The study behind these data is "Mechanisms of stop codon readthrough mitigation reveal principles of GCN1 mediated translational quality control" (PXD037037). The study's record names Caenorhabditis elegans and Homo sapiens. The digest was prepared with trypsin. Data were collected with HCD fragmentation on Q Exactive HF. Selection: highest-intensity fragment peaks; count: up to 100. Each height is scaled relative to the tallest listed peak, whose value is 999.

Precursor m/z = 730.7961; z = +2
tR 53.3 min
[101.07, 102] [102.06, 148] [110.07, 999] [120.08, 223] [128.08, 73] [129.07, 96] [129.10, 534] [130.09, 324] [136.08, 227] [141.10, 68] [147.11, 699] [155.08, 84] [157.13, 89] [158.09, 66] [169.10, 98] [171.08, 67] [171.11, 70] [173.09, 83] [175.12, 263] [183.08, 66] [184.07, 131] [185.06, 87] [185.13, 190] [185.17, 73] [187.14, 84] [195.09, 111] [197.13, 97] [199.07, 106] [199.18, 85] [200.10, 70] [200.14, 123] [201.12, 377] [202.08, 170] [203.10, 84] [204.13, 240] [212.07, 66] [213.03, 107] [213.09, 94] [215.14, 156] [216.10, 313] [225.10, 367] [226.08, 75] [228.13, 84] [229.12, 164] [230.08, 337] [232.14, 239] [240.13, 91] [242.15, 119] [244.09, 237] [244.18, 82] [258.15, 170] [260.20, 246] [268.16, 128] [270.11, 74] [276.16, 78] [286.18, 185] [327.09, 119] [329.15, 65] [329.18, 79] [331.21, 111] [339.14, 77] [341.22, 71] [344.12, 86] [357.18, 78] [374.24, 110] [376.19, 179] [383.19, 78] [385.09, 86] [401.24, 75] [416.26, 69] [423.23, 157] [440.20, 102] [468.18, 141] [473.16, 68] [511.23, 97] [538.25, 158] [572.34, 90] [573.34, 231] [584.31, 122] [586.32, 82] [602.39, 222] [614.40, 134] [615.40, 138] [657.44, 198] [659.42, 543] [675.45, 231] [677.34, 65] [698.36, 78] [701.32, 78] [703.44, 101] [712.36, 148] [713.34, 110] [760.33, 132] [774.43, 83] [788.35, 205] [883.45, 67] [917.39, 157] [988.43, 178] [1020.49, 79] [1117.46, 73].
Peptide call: NDNEAESYDFEK
ID confidence: very strong
Precursor error: +2.5 ppm
From protein: Vesicle transport protein USE1 (Y110A7A.11, Q9N598)
Protein's organism: Caenorhabditis elegans
Stretches of unproven order: N1-D2
Assignments: {"102.06": "imm E", "120.08": "imm F", "129.10": "y1-H2O", "130.09": "y1-NH3", "136.08": "imm Y", "147.11": "y1", "202.08": "a2", "212.07": "b2-H2O", "230.08": "b2", "258.15": "y2-H2O", "276.16": "y2", "327.09": "b3-NH3", "344.12": "b3", "423.23": "y3", "473.16": "b4", "538.25": "y4", "701.32": "y5", "788.35": "y6", "917.39": "y7", "988.43": "y8", "1117.46": "y9"}